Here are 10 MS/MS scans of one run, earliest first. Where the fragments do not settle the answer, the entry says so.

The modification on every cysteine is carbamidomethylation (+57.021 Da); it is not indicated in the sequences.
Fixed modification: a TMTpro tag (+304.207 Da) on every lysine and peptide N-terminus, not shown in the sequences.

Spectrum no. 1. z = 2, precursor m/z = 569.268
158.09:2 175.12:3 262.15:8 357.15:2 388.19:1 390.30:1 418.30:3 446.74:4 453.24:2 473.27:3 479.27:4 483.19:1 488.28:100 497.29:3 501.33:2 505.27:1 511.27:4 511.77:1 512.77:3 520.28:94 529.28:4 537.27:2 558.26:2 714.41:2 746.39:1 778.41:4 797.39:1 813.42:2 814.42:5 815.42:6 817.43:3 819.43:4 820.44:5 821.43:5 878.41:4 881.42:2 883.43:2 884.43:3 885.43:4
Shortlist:
#1 LM[Oxidation]SGS[Phospho]SR (leaning, 70%)
#2 LM[Oxidation]S[Phospho]GSSR (doubtful, 25%)
Protein match: FERM domain-containing protein 5 (FRMD5, Q7Z6J6) | Position in protein: 5-11 | Protein's organism: Homo sapiens
Interpreted peaks (first sequence): y1 = 175.12 | y2 = 262.15 | b1 = 418.30 | y1-NH3 = 158.09 | y4-H3PO4 = 388.19 | b2-CH4SO = 501.33 | b5-H3PO4 = 778.41 | a1 = 390.30 | p-H3PO4++ = 520.28 | p-CH4SO++ = 537.27

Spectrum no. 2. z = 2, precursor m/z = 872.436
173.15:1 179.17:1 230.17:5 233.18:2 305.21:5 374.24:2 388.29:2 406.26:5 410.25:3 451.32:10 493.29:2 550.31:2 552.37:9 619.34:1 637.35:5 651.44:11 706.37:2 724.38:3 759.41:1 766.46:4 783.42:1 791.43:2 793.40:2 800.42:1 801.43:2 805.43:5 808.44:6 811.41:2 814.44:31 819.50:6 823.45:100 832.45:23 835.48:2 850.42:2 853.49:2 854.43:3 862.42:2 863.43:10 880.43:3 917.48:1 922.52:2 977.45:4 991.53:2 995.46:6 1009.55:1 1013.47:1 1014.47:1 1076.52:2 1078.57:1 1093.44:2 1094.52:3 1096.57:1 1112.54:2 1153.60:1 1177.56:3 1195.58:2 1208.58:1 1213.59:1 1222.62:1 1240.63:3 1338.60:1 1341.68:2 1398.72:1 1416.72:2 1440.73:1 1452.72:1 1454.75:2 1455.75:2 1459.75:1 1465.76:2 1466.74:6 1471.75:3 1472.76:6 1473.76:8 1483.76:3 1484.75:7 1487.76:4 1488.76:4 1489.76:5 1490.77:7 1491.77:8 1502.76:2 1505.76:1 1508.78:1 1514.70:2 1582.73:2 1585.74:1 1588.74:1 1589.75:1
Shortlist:
#1 TSGSSSS[Phospho]DVTK (tentative, 60%)
#2 TSGSSS[Phospho]SDVTK (tentative, 40%)
Protein match: Cytospin-B (SPECC1, Q5M775) | Position in protein: 311-321 | Protein's organism: Homo sapiens
Interpreted peaks (first sequence): y1 = 451.32 | y2 = 552.37 | y3 = 651.44 | y4 = 766.46 | y10 = 1338.60 | b1 = 406.26 | b2 = 493.29 | b3 = 550.31 | b4 = 637.35 | b5 = 724.38 | b6 = 811.41 | b8 = 1093.44 | y5-H3PO4 = 835.48 | y6-H3PO4 = 922.52 | y7-H3PO4 = 1009.55 | y9-H3PO4 = 1153.60 | y10-H3PO4 = 1240.63 | b4-H2O = 619.34 | b5-H2O = 706.37 | b6-H2O = 793.40 | b7-H3PO4 = 880.43 | b8-H3PO4 = 995.46 | b9-H3PO4 = 1094.52 | b10-H3PO4 = 1195.58 | a6 = 783.42 | p-H3PO4++ = 823.45 | p-H2O++ = 863.43 | tag ion = 305.21

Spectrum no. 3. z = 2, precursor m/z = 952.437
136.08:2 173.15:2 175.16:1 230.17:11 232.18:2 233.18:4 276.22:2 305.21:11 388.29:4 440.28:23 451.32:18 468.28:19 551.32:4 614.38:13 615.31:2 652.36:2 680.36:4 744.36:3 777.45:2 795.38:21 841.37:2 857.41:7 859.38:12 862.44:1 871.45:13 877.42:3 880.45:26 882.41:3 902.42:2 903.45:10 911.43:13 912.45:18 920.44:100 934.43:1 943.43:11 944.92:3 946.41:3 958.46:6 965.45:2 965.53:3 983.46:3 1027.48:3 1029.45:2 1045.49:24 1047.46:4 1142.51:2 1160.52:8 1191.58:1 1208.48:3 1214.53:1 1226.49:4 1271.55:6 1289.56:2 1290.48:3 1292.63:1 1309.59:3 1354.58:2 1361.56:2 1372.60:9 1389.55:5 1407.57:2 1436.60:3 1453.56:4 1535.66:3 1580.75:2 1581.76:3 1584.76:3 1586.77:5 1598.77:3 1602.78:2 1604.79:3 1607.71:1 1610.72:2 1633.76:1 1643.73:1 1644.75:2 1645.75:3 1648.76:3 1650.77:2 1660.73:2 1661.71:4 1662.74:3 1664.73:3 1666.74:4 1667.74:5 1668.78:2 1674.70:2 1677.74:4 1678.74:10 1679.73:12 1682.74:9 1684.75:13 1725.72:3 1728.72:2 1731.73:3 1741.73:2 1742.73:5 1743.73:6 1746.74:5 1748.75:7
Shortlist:
#1 YM[Oxidation]EDSTY[Phospho]YK (confident, 99%)
PTMs: oxidation on M2 and phosphorylation on Y7 | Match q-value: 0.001 | Protein match: Focal adhesion kinase 1 (PTK2, Q05397) | Position in protein: 570-578 | Protein's organism: Homo sapiens
Interpreted peaks: y1 = 451.32 | y2 = 614.38 | y3 = 857.41 | y4 = 958.46 | y5 = 1045.49 | y6 = 1160.52 | y7 = 1289.56 | y8 = 1436.60 | b1 = 468.28 | b2 = 615.31 | b3 = 744.36 | b4 = 859.38 | b5 = 946.41 | b6 = 1047.46 | b7 = 1290.48 | b8 = 1453.56 | y5-H2O = 1027.48 | y6-H2O = 1142.51 | y7-H2O = 1271.55 | y8-CH4SO = 1372.60 | b2-CH4SO = 551.32 | b3-CH4SO = 680.36 | b4-CH4SO = 795.38 | b4-H2O = 841.37 | b5-CH4SO = 882.41 | b6-CH4SO = 983.46 | b6-H2O = 1029.45 | b7-CH4SO = 1226.49 | b8-CH4SO = 1389.55 | a1 = 440.28 | p-H3PO4++ = 903.45 | p-CH4SO++ = 920.44 | p-H2O++ = 943.43 | Imm-Y = 136.08 | tag ion = 305.21

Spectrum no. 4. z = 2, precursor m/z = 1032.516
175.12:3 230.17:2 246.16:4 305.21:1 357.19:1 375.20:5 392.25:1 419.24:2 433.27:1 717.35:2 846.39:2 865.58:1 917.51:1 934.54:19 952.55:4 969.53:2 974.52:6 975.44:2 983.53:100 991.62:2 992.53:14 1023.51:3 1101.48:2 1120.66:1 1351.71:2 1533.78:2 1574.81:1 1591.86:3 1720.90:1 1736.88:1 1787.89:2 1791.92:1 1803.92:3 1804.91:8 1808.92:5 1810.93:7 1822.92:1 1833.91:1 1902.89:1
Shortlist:
#1 QKGS[Phospho]EENLDEAR (confident, 99%)
PTMs: phosphorylation on S4 | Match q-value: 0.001 | Protein match: Alpha-adducin (ADD1, P35611) | Position in protein: 583-594 | Protein's organism: Homo sapiens
Interpreted peaks: y1 = 175.12 | y2 = 246.16 | y3 = 375.20 | y6 = 717.35 | y7 = 846.39 | y8 = 975.44 | b1 = 433.27 | b2 = 865.58 | b8 = 1574.81 | y3-H2O = 357.19 | y10-H3PO4 = 1101.48 | y11-H3PO4 = 1533.78 | b4-H3PO4 = 991.62 | b5-H3PO4 = 1120.66 | b9-H3PO4 = 1591.86 | b10-H3PO4 = 1720.90 | p-H3PO4++ = 983.53 | p-H2O++ = 1023.51 | tag ion = 305.21

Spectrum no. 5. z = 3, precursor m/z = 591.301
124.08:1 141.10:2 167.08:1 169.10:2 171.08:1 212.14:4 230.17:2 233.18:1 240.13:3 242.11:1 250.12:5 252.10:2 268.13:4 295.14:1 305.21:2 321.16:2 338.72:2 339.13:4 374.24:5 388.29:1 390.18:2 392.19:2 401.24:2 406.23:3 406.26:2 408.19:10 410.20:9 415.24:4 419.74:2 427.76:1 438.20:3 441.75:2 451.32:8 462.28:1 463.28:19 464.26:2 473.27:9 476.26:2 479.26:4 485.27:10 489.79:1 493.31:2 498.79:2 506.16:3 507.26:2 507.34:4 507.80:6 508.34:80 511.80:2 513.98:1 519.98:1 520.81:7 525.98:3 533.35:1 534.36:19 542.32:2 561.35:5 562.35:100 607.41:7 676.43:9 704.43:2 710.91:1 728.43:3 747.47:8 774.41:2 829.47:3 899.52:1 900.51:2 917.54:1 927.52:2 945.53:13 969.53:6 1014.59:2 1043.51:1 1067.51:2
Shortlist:
#1 TGVPS[Phospho]TAS[Phospho]VGK (fairly confident, 85%)
#2 TGVPST[Phospho]AS[Phospho]VGK (doubtful, 15%)
PTMs: phosphorylation on S5 and phosphorylation on S8 | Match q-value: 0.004 | Protein match: Protein ITPRID2 (ITPRID2, P28290) | Position in protein: 1127-1137 | Protein's organism: Homo sapiens
Interpreted peaks (first sequence): y1 = 451.32 | y2 = 508.34 | y3 = 607.41 | y4 = 774.41 | b1 = 406.26 | b2 = 463.28 | b3 = 562.35 | y4-H3PO4 = 676.43 | y4-H3PO4++ = 338.72 | y5-H3PO4 = 747.47 | y5-H3PO4++ = 374.24 | b5-H3PO4 = 728.43 | b6-H3PO4 = 829.47 | b7-H3PO4 = 900.51 | b8-H3PO4 = 1067.51 | a3 = 534.36 | tag ion = 305.21

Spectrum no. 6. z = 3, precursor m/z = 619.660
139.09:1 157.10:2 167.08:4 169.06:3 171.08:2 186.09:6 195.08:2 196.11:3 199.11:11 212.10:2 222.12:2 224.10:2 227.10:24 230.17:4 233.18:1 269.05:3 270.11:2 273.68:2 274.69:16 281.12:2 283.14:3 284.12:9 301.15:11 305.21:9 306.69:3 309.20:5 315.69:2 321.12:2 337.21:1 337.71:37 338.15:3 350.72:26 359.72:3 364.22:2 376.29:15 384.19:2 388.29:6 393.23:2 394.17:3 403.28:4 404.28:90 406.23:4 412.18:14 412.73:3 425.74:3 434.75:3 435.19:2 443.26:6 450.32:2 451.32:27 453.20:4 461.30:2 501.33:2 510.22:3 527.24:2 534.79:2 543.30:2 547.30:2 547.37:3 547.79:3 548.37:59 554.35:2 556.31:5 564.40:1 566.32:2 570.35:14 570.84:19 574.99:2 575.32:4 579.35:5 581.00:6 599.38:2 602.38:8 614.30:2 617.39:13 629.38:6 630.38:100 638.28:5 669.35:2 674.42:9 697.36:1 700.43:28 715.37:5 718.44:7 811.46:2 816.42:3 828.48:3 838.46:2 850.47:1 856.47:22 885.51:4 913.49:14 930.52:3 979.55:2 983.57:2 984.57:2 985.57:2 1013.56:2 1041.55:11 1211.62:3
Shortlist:
#1 VPEPEGQTS[Phospho]PK (confident, 99%)
PTMs: phosphorylation on S9 | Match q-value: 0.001 | Protein match: PAN2-PAN3 deadenylation complex catalytic subunit PAN2 (PAN2, Q504Q3) | Position in protein: 1181-1191 | Protein's organism: Homo sapiens
Interpreted peaks: y1 = 451.32 | y2 = 548.37 | y2++ = 274.69 | y3 = 715.37 | y4 = 816.42 | y8++ = 614.30 | b1 = 404.28 | b2 = 501.33 | b3 = 630.38 | b5 = 856.47 | b6 = 913.49 | b7 = 1041.55 | y3-H3PO4 = 617.39 | y3-H2O = 697.36 | y3-H3PO4++ = 309.20 | y4-H3PO4 = 718.44 | y4-H3PO4++ = 359.72 | b5-H2O = 838.46 | b9-H3PO4 = 1211.62 | a1 = 376.29 | a3 = 602.38 | a5 = 828.48 | a7 = 1013.56 | int. GQ = 186.09 | int. PE-CO = 199.11 | int. PE = 227.10 | int. TS[Phospho] = 269.05 | int. PEG = 284.12 | int. PEGQ = 412.18 | int. PEPE = 453.20 | int. PEPEG = 510.22 | int. PEPEGQ = 638.28 | tag ion = 305.21

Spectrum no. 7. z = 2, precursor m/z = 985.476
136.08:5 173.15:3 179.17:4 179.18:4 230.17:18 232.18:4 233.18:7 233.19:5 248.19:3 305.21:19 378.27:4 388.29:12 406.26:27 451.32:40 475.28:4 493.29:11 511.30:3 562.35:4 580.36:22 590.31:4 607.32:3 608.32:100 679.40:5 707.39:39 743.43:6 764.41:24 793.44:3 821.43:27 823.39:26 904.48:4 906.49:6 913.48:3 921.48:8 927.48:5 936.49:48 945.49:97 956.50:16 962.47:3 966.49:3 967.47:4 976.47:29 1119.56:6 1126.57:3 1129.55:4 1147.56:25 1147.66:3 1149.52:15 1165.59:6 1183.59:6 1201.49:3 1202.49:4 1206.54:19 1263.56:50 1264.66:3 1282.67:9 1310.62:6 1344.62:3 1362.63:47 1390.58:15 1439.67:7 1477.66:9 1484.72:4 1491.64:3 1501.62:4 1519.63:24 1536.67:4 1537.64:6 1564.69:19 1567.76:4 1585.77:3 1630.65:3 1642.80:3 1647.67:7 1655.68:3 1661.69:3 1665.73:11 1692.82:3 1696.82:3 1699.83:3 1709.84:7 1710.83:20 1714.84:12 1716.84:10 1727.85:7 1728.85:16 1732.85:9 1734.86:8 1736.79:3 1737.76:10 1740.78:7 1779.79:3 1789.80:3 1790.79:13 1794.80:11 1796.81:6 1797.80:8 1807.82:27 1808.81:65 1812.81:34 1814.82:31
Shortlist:
#1 TSDVGGYYY[Phospho]EK (confident, 99%)
PTMs: phosphorylation on Y9 | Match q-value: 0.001 | Protein match: Microtubule-associated protein 1B (MAP1B, P46821) | Position in protein: 1898-1908 | Protein's organism: Homo sapiens
Interpreted peaks: y1 = 451.32 | y2 = 580.36 | y3 = 823.39 | y5 = 1149.52 | y6 = 1206.54 | y7 = 1263.56 | y8 = 1362.63 | y9 = 1477.66 | y10 = 1564.69 | b1 = 406.26 | b2 = 493.29 | b3 = 608.32 | b4 = 707.39 | b5 = 764.41 | b6 = 821.43 | b8 = 1147.56 | b9 = 1390.58 | b10 = 1519.63 | y2-H2O = 562.35 | y8-H2O = 1344.62 | b2-H2O = 475.28 | b3-H2O = 590.31 | b7-H2O = 966.49 | b8-H2O = 1129.55 | b10-H2O = 1501.62 | a1 = 378.27 | a4 = 679.40 | a6 = 793.44 | a8 = 1119.56 | a10 = 1491.64 | p-H3PO4++ = 936.49 | p-H2O++ = 976.47 | Imm-Y = 136.08 | tag ion = 305.21

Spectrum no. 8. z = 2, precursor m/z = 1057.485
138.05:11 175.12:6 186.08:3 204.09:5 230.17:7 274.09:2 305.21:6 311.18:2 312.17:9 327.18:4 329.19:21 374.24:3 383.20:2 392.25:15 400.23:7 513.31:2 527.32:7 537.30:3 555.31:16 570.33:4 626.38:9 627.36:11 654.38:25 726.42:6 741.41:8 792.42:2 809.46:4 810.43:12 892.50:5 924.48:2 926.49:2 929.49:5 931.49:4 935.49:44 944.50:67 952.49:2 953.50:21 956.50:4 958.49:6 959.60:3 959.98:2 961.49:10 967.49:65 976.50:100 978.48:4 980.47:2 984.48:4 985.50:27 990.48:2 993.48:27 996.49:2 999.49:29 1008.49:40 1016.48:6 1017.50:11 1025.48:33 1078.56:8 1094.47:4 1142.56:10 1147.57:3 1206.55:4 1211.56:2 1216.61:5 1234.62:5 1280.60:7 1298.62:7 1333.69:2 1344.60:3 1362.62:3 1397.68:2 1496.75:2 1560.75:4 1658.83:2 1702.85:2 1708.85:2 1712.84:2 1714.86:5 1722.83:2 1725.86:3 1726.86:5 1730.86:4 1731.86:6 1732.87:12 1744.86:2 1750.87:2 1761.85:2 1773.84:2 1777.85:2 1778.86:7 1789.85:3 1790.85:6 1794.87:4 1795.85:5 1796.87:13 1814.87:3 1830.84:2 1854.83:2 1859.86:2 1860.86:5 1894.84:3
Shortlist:
#1 SYVSS[Phospho]GEM[Oxidation]M[Oxidation]VGGLAPGR (confident, 98%)
PTMs: phosphorylation on S5, oxidation on M8 and oxidation on M9 | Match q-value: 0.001 | Protein match: Glial fibrillary acidic protein (GFAP, P14136) | Position in protein: 13-29 | Protein's organism: Homo sapiens
Interpreted peaks: y1 = 175.12 | y3 = 329.19 | y4 = 400.23 | y5 = 513.31 | y6 = 570.33 | y7 = 627.36 | y8 = 726.42 | y12 = 1206.55 | b1 = 392.25 | b2 = 555.31 | b3 = 654.38 | b4 = 741.41 | b7 = 1094.47 | y3-H2O = 311.18 | y3-NH3 = 312.17 | y4-NH3 = 383.20 | y9-CH4SO = 809.46 | y10-CH4SO = 956.50 | y12-CH4SO = 1142.56 | y14-H3PO4 = 1362.62 | b2-H2O = 537.30 | b5-H3PO4 = 810.43 | b7-H3PO4 = 996.49 | a2 = 527.32 | a3 = 626.38 | p-H3PO4++ = 1008.49 | p-CH4SO++ = 1025.48 | tag ion = 305.21

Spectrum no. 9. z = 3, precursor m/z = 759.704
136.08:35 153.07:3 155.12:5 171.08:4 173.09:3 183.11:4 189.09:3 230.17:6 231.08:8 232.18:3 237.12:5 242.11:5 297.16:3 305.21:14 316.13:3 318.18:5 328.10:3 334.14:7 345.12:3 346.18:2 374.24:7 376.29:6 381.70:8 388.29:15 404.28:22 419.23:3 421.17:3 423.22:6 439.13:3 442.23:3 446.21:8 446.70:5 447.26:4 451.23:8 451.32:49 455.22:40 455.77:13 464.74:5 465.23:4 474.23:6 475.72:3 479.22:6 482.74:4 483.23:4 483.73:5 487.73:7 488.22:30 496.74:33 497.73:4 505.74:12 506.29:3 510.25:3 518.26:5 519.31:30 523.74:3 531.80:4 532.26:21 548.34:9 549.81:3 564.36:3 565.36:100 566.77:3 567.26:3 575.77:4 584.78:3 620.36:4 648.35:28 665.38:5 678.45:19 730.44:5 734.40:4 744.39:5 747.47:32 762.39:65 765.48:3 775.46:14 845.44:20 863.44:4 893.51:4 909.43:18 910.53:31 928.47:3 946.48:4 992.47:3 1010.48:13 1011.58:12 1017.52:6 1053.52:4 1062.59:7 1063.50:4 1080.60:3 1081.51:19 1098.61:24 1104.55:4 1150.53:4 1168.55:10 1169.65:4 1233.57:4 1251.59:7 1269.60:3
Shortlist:
#1 VDENM[Oxidation]TASTYS[Phospho]LNK (confident, 99%)
PTMs: oxidation on M5 and phosphorylation on S11 | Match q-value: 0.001 | Protein match: Protein TANC2 (TANC2, Q9HCD6) | Position in protein: 228-241 | Protein's organism: Homo sapiens
Interpreted peaks: y1 = 451.32 | y2 = 565.36 | y3 = 678.45 | y4 = 845.44 | b1 = 404.28 | b2 = 519.31 | b3 = 648.35 | b4 = 762.39 | b5 = 909.43 | b6 = 1010.48 | b7 = 1081.51 | b8 = 1168.55 | b9 = 1269.60 | y2-NH3 = 548.34 | y4-H3PO4 = 747.47 | y4-H3PO4++ = 374.24 | y5-H3PO4 = 910.53 | y5-H3PO4++ = 455.77 | y6-H3PO4 = 1011.58 | y6-H3PO4++ = 506.29 | y7-H3PO4 = 1098.61 | y7-H3PO4++ = 549.81 | y8-H3PO4 = 1169.65 | b4-H2O = 744.39 | b6-CH4SO = 946.48 | b6-H2O = 992.47 | b7-CH4SO = 1017.52 | b7-H2O = 1063.50 | b8-CH4SO = 1104.55 | b8-H2O = 1150.53 | b9-H2O = 1251.59 | a1 = 376.29 | a3 = 620.36 | a4 = 734.40 | a7 = 1053.52 | int. ST-H2O = 171.08 | int. TA = 173.09 | int. ST = 189.09 | Imm-Y = 136.08 | tag ion = 305.21

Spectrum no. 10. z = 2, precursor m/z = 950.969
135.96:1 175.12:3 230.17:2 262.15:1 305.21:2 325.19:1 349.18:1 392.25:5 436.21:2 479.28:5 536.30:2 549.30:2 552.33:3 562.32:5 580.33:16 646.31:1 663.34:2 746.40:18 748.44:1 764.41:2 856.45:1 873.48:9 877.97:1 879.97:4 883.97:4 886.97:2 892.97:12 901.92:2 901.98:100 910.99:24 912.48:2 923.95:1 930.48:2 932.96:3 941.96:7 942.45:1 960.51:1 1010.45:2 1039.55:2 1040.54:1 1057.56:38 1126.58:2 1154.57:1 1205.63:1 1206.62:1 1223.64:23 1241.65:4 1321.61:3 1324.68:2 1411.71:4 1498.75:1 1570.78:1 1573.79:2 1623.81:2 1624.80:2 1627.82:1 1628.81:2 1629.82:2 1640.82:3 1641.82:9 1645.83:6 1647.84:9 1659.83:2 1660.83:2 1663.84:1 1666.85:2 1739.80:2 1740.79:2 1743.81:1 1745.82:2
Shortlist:
#1 SSTPS[Phospho]PSPLNLSSSR (confident, 99%)
PTMs: phosphorylation on S5 | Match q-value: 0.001 | Protein match: Zinc finger E-box-binding homeobox 1 (ZEB1, P37275) | Position in protein: 700-714 | Protein's organism: Homo sapiens
Interpreted peaks: y1 = 175.12 | y2 = 262.15 | y3 = 349.18 | y4 = 436.21 | y5 = 549.30 | y6 = 663.34 | y8 = 873.48 | y9 = 960.51 | y10 = 1057.56 | y12 = 1321.61 | b1 = 392.25 | b2 = 479.28 | b3 = 580.33 | y6-NH3 = 646.31 | y8-NH3 = 856.45 | y10-H2O = 1039.55 | y10-NH3 = 1040.54 | y11-H3PO4 = 1126.58 | y12-H3PO4 = 1223.64 | y13-H3PO4 = 1324.68 | y14-H3PO4 = 1411.71 | b3-H2O = 562.32 | b5-H3PO4 = 746.40 | b7-H3PO4 = 930.48 | b7-H2O = 1010.45 | a3 = 552.33 | p-H3PO4++ = 901.98 | p-H2O++ = 941.96 | p-NH3++ = 942.45 | int. PLN = 325.19 | tag ion = 305.21

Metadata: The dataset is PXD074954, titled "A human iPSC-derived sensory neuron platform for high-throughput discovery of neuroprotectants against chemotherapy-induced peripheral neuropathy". The sample derives from Homo sapiens. The study builds a human iPSC-derived sensory neuron model of paclitaxel-induced axon degeneration and screens kinase inhibitors for neuroprotection, identifying STE20 kinases (MAP4K4, MINK1, TNIK) as targets. This dataset holds the 24 high-pH reversed-phase fractions of one TMTpro 18plex phosphoproteome multiplex, in which the compared conditions are mixed within each run. Sample details: run type: fraction series; extract: Fe-NTA phosphopeptide enrichment; fraction: 4. Digested with trypsin. Acquired on Orbitrap Ascend with HCD.